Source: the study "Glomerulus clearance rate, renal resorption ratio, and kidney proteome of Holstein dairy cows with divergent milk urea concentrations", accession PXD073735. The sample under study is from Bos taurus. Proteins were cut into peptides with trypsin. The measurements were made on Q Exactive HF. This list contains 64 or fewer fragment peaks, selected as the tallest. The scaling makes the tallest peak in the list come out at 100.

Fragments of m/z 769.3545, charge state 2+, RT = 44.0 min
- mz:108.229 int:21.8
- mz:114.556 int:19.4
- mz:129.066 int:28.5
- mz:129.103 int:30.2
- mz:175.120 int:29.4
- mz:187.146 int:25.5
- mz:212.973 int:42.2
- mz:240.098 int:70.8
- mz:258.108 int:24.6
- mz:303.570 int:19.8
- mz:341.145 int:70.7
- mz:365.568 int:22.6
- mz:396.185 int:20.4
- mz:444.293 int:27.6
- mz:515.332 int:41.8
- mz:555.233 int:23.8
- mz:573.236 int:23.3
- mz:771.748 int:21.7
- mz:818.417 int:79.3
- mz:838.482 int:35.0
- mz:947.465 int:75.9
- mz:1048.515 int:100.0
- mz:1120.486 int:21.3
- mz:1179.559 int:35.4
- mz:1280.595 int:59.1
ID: EQTMTEC[Propionamide]EAGVLR [high, 99%]
PTMs: propionamide on C7 | Chemical formula: C61H104N18O24S2 | Monoisotopic mass: 1536.6912 Da | Precursor mass error: +2.1 ppm | Explained intensity: 69% | Cleavages seen: 8 of 12 | Species: Bos taurus | Observed mass: 1536.694 Da | Order taken from the database: E1-Q2, C7-E8, G10-L12
What each peak is: 129.07 [int(AG)], 175.12 [y1], 240.10 [b2-H2O], 258.11 [b2], 341.15 [b3-H2O], 444.29 [y4], 515.33 [y5], 573.24 [b5-H2O], 818.42 [y7], 947.47 [y8], 1048.52 [y9], 1179.56 [y10], 1280.60 [y11]